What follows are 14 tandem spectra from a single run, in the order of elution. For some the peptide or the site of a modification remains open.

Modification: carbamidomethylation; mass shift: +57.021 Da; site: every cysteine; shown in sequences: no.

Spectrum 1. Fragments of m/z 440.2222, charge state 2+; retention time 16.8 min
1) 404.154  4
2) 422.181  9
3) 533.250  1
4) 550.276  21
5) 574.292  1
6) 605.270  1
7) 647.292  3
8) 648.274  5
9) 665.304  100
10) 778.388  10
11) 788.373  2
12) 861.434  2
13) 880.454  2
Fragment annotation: 422.181: y3 +CSR, 550.276: y4 +K, 665.304: y5 +D, 778.388: y6 +I, 533.250: y4-NH3, 647.292: y5-H2O, 648.274: y5-NH3
Putative peptide: TIDKCSR
Match probability: 99%
Theoretical neutral mass: 878.4280 Da | Precursor error: +2.1 ppm | Matched intensity: 93% | Neutral mass: 878.430 Da

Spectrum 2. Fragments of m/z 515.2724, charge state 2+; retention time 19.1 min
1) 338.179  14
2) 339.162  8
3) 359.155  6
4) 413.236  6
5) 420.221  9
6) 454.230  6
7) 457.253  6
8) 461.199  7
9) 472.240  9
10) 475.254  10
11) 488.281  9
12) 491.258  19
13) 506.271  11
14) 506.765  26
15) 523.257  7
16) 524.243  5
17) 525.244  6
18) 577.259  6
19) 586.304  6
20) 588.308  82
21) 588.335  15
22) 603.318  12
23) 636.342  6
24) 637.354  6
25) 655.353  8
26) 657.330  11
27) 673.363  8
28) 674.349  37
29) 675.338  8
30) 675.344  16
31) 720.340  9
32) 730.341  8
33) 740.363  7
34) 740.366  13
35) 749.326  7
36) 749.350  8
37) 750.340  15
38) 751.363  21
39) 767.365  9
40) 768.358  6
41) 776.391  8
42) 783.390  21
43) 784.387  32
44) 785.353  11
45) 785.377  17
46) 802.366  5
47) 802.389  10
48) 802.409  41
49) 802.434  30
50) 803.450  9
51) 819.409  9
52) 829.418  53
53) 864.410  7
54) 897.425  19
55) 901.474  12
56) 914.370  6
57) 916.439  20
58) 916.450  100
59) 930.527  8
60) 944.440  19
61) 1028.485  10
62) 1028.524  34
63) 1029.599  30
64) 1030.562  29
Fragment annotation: 420.221: y4, 491.258: y5 +A, 588.308: y6 +P, 675.344: y7 +S, 338.179: y7^2, 829.418: y9 +AT[-18.0106], 916.450: y10 +S, 657.330: y7-H2O, 740.366: y8-H2O
Putative peptide: ISAT[-18.0106]SPASGTR
Match probability: 65%
Next best: IS[-18.0106]ATSPASGTR (confidence 15%)
Neutral mass: 1028.530 Da

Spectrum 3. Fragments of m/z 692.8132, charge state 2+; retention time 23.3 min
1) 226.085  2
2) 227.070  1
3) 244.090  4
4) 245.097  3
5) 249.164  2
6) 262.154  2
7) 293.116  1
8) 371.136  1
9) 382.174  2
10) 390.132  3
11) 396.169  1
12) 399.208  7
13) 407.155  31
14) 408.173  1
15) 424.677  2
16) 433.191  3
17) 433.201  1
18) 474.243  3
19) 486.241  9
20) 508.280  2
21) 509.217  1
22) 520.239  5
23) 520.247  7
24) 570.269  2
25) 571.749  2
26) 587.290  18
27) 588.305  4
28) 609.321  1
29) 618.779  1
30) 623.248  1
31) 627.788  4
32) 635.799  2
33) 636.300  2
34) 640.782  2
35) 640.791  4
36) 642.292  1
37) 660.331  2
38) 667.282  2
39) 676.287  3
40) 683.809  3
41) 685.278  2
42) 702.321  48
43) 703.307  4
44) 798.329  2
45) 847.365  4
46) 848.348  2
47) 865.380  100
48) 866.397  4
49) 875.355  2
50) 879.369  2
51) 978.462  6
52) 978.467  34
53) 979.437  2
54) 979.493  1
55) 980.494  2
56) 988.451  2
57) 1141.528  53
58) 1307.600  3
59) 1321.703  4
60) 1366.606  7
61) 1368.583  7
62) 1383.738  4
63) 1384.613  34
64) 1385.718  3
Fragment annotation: 262.154: y2 +SR, 399.208: y3 +H, 486.241: y4 +S, 587.290: y5 +T, 702.321: y6 +D, 865.380: y7 +Y, 433.191: y7^2, 978.462: y8 +L, 1141.528: y9 +Y, 244.090: b2 +NQ[+0.9840], 407.155: b3 +Y, 520.239: b4 +L, 798.329: b6 +YD, 570.269: y5-NH3, 847.365: y7-H2O, 848.348: y7-NH3, 424.677: y7-NH3^2, 226.085: b2-H2O, 390.132: b3-NH3, 683.809: parent-H2O^2, 1384.613: parent
Putative peptide: NQ[+0.9840]YLYDTSHSR
Match probability: 75%
Next best: N[+0.9840]QYLYDTSHSR (confidence 25%)
Neutral mass: 1383.612 Da

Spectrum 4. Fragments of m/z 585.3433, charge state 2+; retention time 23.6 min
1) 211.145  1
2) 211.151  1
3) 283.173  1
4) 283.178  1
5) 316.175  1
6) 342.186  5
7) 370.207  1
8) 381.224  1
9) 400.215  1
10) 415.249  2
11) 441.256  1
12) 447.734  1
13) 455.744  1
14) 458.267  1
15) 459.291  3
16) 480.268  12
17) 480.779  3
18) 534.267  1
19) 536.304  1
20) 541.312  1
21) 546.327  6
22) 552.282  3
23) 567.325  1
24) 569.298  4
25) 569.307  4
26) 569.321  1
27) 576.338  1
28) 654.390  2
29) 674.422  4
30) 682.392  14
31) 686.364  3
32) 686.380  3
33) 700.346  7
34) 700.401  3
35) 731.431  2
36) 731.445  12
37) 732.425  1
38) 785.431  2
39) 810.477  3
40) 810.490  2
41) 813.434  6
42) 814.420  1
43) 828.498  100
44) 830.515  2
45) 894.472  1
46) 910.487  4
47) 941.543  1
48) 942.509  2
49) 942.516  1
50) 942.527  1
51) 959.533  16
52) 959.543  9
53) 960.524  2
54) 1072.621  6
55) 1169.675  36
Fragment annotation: 459.291: y4, 546.327: y5 +S, 674.422: y6 +K, 731.445: y7 +G, 828.498: y8 +P, 959.533: y9 +M, 480.268: y9^2, 1072.621: y10 +I, 211.145: b2 +PI, 342.186: b3 +M, 910.487: b9, 455.744: b9^2, 810.477: y8-H2O, 942.509: y9-NH3, 576.338: parent-H2O^2, 1169.675: parent, 283.178: int. PGK, 370.207: int. PGKS, 569.307: int. PGKSAQ
Putative peptide: PIMPGKSAQIK
Match probability: 99%
Theoretical neutral mass: 1168.6638 Da | Precursor error: +7.0 ppm | Matched intensity: 70% | Neutral mass: 1168.672 Da

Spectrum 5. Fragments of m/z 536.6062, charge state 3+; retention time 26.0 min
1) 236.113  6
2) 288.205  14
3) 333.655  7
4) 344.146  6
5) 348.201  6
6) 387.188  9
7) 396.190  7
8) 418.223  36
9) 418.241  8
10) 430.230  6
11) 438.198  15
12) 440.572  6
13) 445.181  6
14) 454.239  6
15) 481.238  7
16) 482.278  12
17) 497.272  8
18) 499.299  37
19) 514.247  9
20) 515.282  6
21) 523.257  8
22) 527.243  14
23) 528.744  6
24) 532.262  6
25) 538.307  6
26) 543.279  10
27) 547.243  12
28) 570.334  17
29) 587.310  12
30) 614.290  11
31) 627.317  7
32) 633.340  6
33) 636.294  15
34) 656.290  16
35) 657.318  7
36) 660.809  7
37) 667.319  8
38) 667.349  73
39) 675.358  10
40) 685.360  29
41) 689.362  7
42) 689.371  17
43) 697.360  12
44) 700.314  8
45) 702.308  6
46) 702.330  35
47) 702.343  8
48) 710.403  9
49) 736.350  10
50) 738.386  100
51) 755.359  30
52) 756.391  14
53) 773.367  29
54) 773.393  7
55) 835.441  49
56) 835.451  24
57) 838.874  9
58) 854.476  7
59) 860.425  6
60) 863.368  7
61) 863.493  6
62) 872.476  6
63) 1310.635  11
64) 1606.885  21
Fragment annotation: 288.205: y2 +IR, 499.299: y4 +PN, 570.334: y5 +A, 685.360: y6 +D, 756.391: y7 +A, 689.362: y13^2, 587.310: b5, 755.359: b7 +N[-17.0265]A, 660.809: b13^2, 482.278: y4-NH3, 667.349: y6-H2O, 738.386: y7-H2O, 835.441: y8-H2O, 418.223: y8-H2O^2, 454.239: y9-NH3^2, 333.655: b6-H2O^2
Putative peptide: TEKVEN[-17.0265]APADAPNIR
Match probability: 70%
Neutral mass: 1606.797 Da

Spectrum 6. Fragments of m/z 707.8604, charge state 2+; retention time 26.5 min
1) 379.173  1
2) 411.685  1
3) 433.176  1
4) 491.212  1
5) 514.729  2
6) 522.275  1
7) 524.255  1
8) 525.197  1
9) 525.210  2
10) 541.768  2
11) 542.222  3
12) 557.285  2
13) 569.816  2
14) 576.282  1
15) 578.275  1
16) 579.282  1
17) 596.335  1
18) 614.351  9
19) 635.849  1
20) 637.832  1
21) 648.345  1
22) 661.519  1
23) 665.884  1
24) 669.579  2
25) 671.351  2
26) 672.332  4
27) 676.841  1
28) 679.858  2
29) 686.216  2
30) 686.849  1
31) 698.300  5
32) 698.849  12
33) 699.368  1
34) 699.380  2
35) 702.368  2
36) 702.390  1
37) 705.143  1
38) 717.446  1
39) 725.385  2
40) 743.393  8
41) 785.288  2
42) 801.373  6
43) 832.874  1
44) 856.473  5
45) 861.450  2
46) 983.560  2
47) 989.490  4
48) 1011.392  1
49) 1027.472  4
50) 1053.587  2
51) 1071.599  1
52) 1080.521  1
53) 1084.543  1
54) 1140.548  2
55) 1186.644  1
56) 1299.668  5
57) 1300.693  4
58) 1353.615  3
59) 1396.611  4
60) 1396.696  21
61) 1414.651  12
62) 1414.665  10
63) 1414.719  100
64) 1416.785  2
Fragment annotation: 614.351: y5, 743.393: y6 +E, 856.473: y7 +I, 1071.599: y9 +SK, 1300.693: y11 +DN, 672.332: b6, 801.373: b7 +E, 1027.472: b9 +PE, 1140.548: b10 +I, 596.335: y5-H2O, 725.385: y6-H2O, 1053.587: y9-H2O, 542.222: b5-NH3, 698.849: parent-H2O^2, 1414.719: parent
Putative peptide: NDNSKIEPEIQK
Match probability: 99%
Theoretical neutral mass: 1413.7100 Da | Precursor error: -2.6 ppm | Matched intensity: 56% | Neutral mass: 1413.706 Da

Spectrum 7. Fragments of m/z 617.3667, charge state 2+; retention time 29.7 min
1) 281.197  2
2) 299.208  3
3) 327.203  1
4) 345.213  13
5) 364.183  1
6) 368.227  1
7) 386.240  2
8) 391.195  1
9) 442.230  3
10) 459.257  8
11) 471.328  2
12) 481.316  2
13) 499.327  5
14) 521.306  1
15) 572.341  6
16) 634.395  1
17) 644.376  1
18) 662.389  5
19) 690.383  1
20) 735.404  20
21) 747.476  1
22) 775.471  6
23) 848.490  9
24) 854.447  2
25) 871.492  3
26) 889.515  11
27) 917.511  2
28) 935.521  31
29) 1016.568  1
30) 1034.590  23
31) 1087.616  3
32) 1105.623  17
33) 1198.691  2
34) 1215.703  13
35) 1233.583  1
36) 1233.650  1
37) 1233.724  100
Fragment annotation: 345.213: y3 +PTK, 459.257: y4 +N, 572.341: y5 +L, 735.404: y6 +Y, 848.490: y7 +I, 935.521: y8 +S, 1034.590: y9 +V, 1105.623: y10 +A, 299.208: b3 +KAV, 386.240: b4 +S, 499.327: b5 +I, 662.389: b6 +Y, 775.471: b7 +L, 889.515: b8 +N, 1087.616: b10 +PT, 327.203: y3-H2O, 442.230: y4-NH3, 917.511: y8-H2O, 281.197: b3-H2O, 368.227: b4-H2O, 481.316: b5-H2O, 644.376: b6-H2O, 471.328: a5, 634.395: a6, 747.476: a7, 1233.724: parent, 391.195: int. YLN
Putative peptide: KAVSIYLNPTK
Match probability: 99%
Theoretical neutral mass: 1232.7129 Da | Precursor error: +4.8 ppm | Matched intensity: 91% | Neutral mass: 1232.719 Da

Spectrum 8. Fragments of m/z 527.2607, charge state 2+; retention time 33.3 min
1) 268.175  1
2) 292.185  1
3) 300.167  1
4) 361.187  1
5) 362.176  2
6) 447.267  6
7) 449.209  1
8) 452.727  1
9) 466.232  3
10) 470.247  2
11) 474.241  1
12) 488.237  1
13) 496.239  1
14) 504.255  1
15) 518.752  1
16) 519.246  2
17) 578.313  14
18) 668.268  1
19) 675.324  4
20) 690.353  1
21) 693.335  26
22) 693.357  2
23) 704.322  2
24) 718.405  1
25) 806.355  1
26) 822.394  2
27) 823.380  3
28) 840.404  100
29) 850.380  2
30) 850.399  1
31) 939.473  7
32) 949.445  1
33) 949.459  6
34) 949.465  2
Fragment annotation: 447.267: y4, 578.313: y5 +M, 693.335: y6 +D, 840.404: y7 +F, 939.473: y8 +V, 361.187: b3 +NVF, 675.324: y6-H2O, 822.394: y7-H2O, 823.380: y7-NH3, 518.752: parent-NH3^2
Putative peptide: NVFDMSGKR
Match probability: 99%
Theoretical neutral mass: 1052.5073 Da | Precursor error: -0.4 ppm | Matched intensity: 81% | Neutral mass: 1052.507 Da

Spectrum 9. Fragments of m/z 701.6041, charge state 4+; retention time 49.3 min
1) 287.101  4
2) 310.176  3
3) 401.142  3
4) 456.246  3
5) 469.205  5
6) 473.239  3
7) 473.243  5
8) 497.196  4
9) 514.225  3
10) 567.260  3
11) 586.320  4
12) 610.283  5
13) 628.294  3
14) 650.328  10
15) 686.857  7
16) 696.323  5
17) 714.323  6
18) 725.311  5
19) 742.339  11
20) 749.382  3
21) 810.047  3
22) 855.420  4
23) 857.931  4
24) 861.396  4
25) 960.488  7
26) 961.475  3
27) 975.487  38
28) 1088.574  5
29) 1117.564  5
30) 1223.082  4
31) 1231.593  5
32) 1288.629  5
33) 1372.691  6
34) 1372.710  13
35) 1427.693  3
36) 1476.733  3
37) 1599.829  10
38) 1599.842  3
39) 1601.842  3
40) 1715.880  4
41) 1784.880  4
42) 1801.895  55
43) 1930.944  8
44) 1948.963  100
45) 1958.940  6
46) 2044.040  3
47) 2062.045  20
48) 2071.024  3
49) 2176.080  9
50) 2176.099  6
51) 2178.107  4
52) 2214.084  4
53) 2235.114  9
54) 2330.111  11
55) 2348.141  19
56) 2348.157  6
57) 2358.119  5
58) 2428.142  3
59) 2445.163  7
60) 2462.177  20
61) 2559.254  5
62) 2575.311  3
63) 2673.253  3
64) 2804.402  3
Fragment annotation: 310.176: y2 +YK, 473.239: y3 +Y, 586.320: y4 +I, 749.382: y5 +Y, 960.488: y7 +PN, 1088.574: y8 +K, 1372.710: y10 +HF, 686.857: y10^2, 1599.829: y12 +NI, 857.931: y13^2 +D, 1801.895: y14 +S, 1948.963: y15 +F, 650.328: y15^3, 2062.045: y16 +I, 2176.080: y17 +N, 2348.141: y19 +N[+0.9840]G, 2462.177: y20 +N, 1231.593: y20^2, 456.246: b4, 628.294: b6 +N[+0.9840]G, 742.339: b7 +N, 855.420: b8 +I, 1784.880: y14-NH3, 1930.944: y15-H2O, 2044.040: y16-H2O, 2330.111: y19-H2O, 2445.163: y20-NH3, 1223.082: y20-NH3^2, 2673.253: y22-NH3, 610.283: b6-H2O, 725.311: b7-NH3, 287.101: int. NN[+0.9840]G, 401.142: int. NN[+0.9840]GN
Putative peptide: IDLNN[+0.9840]GNIFSDNIHFKPNYIYYK
Match probability: 90%
Theoretical neutral mass: 2802.3653 Da | Precursor error: +7.8 ppm | Matched intensity: 69% | Neutral mass: 2802.387 Da

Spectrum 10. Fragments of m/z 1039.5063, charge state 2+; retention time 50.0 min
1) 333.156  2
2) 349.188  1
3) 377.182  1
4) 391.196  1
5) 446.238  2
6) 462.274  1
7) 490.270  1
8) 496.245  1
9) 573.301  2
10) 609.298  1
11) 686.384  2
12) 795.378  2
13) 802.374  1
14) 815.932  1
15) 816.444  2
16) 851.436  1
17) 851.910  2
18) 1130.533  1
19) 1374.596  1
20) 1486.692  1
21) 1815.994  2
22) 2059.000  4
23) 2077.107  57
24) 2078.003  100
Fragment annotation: 496.245: y4, 1130.533: y9, 1374.596: y11 +ED, 377.182: b4, 490.270: b5 +I, 573.301: b6-H2O, 686.384: b7-H2O, 349.188: a4, 462.274: a5, 2078.003: parent
Putative peptide: GGYVITIEDYEKDVFN[+0.9840]SK
Match probability: 75%
Neutral mass: 2076.998 Da

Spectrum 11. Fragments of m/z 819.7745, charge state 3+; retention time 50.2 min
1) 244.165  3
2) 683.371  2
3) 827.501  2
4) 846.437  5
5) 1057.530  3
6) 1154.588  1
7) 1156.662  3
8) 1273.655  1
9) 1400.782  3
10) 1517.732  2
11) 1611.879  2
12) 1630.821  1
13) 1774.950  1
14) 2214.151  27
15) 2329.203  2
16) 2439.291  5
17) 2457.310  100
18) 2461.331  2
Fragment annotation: 244.165: y2 +PK, 827.501: y7, 1156.662: y10 +TDI, 1400.782: y12 +PF, 1611.879: y14 +PN, 1774.950: y15 +Y, 2329.203: y20, 683.371: b6, 846.437: b7 +Y, 1057.530: b9 +PN, 1154.588: b10 +P, 1517.732: b13 +FTD, 1630.821: b14 +I, 2214.151: b19, 2457.310: parent
Putative peptide: KPENTIYPNPFTDILNIKDPK
Match probability: 90%
Theoretical neutral mass: 2456.2951 Da | Precursor error: +2.7 ppm | Matched intensity: 95% | Neutral mass: 2456.302 Da

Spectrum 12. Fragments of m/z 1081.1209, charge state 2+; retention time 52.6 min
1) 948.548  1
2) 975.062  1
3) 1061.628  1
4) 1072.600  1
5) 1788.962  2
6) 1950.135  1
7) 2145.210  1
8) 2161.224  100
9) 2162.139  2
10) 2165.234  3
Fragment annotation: 948.548: y9, 1061.628: y10 +I, 1788.962: b17, 1072.600: parent-NH3^2, 2161.224: parent
Putative peptide: NVTQ[+0.9840]INTSKLINGAYIGILK
Match probability: 20%
Next best: N[+0.9840]VTQINTSKLINGAYIGILK (confidence 15%); NVTQIN[+0.9840]TSKLINGAYIGILK (confidence 15%); NVTQINTSKLINGAYIGILK picked at isotope +1 (confidence 5%)
Neutral mass: 2160.227 Da

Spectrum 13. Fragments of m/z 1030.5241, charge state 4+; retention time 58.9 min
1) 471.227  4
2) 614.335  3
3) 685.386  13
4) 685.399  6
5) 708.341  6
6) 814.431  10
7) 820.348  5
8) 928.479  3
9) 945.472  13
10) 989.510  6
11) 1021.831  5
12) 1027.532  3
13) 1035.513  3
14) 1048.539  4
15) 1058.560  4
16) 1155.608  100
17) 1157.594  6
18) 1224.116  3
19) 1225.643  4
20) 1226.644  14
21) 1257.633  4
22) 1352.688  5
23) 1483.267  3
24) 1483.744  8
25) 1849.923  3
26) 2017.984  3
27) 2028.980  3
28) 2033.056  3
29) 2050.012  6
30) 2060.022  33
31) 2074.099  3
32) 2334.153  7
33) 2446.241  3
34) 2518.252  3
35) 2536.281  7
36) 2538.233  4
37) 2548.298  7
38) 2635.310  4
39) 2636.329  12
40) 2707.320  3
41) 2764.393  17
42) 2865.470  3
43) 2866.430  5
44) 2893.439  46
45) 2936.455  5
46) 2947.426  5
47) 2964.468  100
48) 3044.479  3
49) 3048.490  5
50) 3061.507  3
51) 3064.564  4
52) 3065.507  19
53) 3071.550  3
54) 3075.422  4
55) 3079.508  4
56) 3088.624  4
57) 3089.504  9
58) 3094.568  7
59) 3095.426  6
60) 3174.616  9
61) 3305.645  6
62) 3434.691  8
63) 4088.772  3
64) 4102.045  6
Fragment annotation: 685.386: y6, 814.431: y7 +E, 945.472: y8 +M, 1058.560: y9 +I, 1155.608: y10 +P, 1226.644: y11 +A, 1483.744: y13 +QE, 820.348: b7, 2017.984: b18, 2536.281: b22, 2518.252: b22-H2O, 471.227: int. PIME
Putative peptide: FSDNENLIIKFPDAEGNIKNYIVQEAPIMEPELQAK picked at isotope +1
Match probability: 50%
Next best: FSDNENLIIKFPDAEGNIKN[+0.9840]YIVQEAPIMEPELQAK (confidence 25%)
Neutral mass: 4118.067 Da (M+1 peak)

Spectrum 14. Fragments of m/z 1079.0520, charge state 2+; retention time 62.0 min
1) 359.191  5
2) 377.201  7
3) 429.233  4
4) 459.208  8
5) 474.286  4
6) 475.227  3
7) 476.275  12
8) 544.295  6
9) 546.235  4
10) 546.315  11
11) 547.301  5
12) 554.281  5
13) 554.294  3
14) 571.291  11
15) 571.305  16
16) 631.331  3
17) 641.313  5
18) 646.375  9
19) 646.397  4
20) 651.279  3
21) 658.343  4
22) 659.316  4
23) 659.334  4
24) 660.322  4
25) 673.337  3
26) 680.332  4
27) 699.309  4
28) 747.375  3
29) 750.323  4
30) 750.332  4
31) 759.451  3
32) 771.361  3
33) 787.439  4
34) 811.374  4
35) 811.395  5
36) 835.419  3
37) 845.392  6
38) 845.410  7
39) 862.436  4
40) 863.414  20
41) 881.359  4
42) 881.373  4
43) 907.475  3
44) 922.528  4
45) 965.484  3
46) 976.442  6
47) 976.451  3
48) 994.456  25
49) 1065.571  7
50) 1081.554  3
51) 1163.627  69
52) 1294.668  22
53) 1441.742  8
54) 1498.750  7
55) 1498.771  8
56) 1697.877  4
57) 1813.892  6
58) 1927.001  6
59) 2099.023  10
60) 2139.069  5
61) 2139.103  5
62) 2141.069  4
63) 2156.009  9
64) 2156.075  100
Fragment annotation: 377.201: y3 +ETK, 476.275: y4 +V, 547.301: y5 +A, 646.375: y6 +V, 759.451: y7 +I, 922.528: y8 +Y, 1163.627: y11 +PGS, 1294.668: y12 +M, 1441.742: y13 +F, 1498.771: y14 +G, 1813.892: y17 +N[+0.9840]LS, 1927.001: y18 +I, 459.208: b4, 659.316: b6 +LS, 863.414: b8 +GF, 994.456: b9 +M, 359.191: y3-H2O, 554.281: b5-H2O, 641.313: b6-H2O, 699.309: b7-NH3, 845.410: b8-H2O, 976.442: b9-H2O, 631.331: a6, 835.419: a8, 429.233: int. IN[+0.9840]LS
Putative peptide: TEIN[+0.9840]LSGFMPGSYIVAVETK
Match probability: 98%
Theoretical neutral mass: 2156.0711 Da | Precursor error: +8.5 ppm | Matched intensity: 47% | Neutral mass: 2156.089 Da

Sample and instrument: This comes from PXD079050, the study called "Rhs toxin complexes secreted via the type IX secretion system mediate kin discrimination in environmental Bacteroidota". Sample origin: Chryseobacterium nematophagum. Sample details: material: culture supernatant (secreted proteins); genotype: wild type; time: overnight culture; extract: TCA precipitation. Cleaved with trypsin. Measured on timsTOF HT.